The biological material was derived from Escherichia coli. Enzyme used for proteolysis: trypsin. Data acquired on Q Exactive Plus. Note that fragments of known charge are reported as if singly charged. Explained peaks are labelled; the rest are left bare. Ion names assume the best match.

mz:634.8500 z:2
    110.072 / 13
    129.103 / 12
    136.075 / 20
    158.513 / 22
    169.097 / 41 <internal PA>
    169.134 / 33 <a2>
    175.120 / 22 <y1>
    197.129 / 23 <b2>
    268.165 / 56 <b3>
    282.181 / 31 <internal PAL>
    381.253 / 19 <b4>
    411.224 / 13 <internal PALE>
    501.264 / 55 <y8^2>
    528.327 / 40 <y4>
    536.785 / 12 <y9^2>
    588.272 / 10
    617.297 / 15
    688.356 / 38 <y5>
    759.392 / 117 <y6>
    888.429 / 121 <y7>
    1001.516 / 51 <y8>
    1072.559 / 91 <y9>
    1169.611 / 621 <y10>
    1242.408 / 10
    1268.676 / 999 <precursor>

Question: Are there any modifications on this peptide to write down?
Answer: Yes, it carries carbamidomethylation on C7.

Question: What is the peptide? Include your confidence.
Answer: VPALEAC(cam)PQKR
Reliability: fairly confident, 90%

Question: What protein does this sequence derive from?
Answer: Small ribosomal subunit protein uS12 (rpsL, P0A7S5), residues 21 to 31.

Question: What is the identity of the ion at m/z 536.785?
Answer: m/z 536.785 is due to y9^2, that is, the last 9 residues (ALEACPQKR), charge 2+.